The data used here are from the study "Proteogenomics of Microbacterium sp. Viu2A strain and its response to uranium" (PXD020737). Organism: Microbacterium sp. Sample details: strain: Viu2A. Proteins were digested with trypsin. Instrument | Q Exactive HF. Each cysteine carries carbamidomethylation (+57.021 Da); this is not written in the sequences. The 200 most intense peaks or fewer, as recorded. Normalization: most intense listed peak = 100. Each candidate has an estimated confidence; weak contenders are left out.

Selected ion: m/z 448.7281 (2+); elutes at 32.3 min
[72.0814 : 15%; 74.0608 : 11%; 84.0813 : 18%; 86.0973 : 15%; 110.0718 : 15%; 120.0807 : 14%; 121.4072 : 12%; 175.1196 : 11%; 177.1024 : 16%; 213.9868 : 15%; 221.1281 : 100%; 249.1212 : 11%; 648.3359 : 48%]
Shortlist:
1) TFSVSAER (probable)
PTMs: none; Elemental formula: C38H61N11O14; Intensity explained: 70%; Bond coverage: 2 of 7; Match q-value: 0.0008; Measured neutral mass: 895.442 Da
Peaks accounted for: 175.1196 y1, 648.3359 y6, 249.1212 b2, 74.0608 a1, 221.1281 a2, 72.0814 imm V, 120.0807 imm F